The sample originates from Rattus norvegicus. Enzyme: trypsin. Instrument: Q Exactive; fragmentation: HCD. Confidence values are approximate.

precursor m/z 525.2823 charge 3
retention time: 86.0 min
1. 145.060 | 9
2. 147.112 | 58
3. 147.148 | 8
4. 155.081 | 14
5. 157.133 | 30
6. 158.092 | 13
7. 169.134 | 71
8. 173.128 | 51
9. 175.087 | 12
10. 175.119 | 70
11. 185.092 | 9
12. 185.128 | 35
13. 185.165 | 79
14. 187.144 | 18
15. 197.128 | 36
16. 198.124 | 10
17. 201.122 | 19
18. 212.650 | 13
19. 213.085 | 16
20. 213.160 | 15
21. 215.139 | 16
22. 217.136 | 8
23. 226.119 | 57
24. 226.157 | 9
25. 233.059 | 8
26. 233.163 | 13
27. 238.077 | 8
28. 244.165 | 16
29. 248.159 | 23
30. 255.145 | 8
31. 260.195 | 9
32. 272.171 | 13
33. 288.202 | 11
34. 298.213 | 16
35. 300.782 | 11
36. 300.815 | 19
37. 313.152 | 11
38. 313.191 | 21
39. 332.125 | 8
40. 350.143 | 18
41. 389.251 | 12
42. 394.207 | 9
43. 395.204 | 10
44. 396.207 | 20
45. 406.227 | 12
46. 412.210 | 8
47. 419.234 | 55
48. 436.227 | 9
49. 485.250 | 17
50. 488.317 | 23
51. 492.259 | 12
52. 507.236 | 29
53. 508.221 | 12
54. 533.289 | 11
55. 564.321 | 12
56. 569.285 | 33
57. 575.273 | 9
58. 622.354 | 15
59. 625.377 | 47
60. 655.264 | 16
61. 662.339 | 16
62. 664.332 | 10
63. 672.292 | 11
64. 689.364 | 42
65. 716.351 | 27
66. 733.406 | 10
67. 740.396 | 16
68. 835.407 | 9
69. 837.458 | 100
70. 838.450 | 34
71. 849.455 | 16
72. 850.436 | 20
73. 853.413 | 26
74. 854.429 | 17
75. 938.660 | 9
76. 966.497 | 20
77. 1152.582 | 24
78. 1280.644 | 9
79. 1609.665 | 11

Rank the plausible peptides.
1. VPPQSVIHFYSATK (99%)

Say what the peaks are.
147.112,y1
169.134,a2
197.128,b2
248.159,y2
406.227,y4
492.259,y13 3+
533.289,y9 2+
569.285,y5
622.354,internal-PPQSVI
689.364,y12 2+
716.351,y6
835.407,y7-H2O
853.413,y7
966.497,y8
1152.582,y10
1280.644,y11